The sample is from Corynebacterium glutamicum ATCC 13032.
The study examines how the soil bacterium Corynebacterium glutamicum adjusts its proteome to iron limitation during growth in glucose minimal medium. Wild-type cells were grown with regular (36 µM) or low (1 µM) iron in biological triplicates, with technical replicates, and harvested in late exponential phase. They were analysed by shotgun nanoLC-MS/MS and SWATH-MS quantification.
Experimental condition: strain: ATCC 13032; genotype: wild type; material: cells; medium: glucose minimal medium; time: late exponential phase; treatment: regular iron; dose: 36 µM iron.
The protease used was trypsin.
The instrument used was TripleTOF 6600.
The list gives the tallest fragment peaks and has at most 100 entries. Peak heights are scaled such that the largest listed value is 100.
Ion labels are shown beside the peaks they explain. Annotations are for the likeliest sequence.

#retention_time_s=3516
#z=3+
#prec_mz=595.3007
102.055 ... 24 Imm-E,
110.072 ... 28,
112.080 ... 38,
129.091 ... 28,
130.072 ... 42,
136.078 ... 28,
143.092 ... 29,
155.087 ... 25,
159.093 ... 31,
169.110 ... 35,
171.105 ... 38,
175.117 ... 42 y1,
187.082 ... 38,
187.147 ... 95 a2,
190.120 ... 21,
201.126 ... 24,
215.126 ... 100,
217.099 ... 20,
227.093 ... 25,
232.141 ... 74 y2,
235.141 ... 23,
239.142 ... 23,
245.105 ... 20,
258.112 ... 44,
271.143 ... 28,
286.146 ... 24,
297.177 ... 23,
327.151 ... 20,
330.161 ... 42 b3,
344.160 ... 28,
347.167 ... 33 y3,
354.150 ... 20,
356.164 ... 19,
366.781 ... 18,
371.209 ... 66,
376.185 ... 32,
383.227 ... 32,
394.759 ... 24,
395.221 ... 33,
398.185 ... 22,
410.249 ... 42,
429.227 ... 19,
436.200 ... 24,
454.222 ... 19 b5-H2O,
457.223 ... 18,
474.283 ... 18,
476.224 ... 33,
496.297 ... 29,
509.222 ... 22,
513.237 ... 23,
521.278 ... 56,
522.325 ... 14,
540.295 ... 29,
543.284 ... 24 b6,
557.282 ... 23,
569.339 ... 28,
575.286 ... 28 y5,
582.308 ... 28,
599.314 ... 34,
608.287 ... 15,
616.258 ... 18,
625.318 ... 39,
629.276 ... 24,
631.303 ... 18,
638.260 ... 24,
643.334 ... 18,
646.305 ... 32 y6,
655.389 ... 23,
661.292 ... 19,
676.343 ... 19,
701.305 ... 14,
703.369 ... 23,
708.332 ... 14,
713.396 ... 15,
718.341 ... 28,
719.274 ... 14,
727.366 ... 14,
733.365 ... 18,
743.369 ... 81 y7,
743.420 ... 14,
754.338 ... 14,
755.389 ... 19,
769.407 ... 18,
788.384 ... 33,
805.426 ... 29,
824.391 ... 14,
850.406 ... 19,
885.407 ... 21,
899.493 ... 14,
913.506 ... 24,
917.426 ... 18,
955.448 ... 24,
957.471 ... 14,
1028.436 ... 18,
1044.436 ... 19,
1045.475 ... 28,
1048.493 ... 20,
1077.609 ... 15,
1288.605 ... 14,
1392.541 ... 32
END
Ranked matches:
1. TLDAAAALDQAPAVEDGR (90%)
Elemental formula: C74H122N22O29; Calculated mass: 1782.8748 Da; Precursor error: +3.1 ppm; Intensity explained: 18%; Backbone bonds with an ion: 8 of 17; Protein: Aspartyl/glutamyl-tRNA(Asn/Gln) amidotransferase subunit C (gatC, Q8NR18)